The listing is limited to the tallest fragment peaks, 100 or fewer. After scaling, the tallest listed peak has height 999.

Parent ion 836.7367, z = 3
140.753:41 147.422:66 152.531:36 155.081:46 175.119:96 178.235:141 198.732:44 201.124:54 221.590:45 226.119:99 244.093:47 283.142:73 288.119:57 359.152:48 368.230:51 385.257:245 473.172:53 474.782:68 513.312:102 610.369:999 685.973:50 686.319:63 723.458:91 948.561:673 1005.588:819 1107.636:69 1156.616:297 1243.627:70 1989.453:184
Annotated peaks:
  155.08 GP internal
  175.12 y1
  226.12 PQ internal
  244.09 AGD internal
  283.14 GPQ internal
  288.12 ASE internal
  359.15 b4
  368.23 y3-17
  385.26 y3
  474.78 y8^2
  513.31 y4
  610.37 y5
  686.32 b9
  723.46 y6
  948.56 y8
  1005.59 y9
Suggested sequence: AASEAGAGAAGDAADDTTGPQLPQPLR
Certainty: 0.90
PTMs: none | Molecular formula: C103H166N32O41 | Monoisotopic mass: 2507.1888 Da | Mass error: -0.2 ppm | Backbone bonds with an ion: 9 of 26 | Protein's organism: Trichoplusia ni | Precursor neutral mass: 2507.188 Da

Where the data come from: Organisms in this study: Spodoptera frugiperda and Trichoplusia ni. The sample: strain: High Five; material: cells; extract: tryptic peptides, high pH reversed-phase prefractionated; method: MaxQuant Andromeda peak list, HCD FTMS. The digest was prepared with trypsin. Where isotope peaks gave a fragment's charge, it was converted to its singly charged m/z.